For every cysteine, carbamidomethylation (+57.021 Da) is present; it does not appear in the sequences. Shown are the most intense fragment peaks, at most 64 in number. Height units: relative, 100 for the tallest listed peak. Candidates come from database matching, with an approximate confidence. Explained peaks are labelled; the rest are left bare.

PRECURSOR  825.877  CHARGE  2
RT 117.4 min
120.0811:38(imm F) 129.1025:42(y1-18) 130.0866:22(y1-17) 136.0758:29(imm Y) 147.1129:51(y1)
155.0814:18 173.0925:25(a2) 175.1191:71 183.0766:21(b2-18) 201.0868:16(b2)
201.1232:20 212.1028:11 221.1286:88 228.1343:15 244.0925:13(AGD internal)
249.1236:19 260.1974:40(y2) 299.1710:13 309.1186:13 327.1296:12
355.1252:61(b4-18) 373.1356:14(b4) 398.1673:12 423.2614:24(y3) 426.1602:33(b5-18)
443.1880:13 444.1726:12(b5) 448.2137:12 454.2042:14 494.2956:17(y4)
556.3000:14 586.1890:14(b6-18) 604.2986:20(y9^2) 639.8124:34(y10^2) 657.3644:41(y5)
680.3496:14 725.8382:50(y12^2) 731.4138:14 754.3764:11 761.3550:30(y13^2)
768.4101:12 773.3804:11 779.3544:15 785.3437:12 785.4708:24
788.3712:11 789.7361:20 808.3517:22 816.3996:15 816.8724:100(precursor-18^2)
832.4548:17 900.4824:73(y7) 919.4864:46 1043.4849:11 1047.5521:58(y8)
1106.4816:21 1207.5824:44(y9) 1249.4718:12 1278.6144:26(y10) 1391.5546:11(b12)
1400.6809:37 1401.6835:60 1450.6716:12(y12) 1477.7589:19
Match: EAGDACFN[+0.9840]KYAYLK (confident)
Mods: deamidation on N8 | Monoisotopic mass: 1649.7396 Da | Observed mass: 1649.739 Da

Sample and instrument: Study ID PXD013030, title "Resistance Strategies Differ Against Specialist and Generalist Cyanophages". Conditions of this sample: organism: Synechococcus; treatment: cyanophage infection. Digestion: trypsin. The peptide ions were fragmented by HCD; the mass spectrometer was Q Exactive.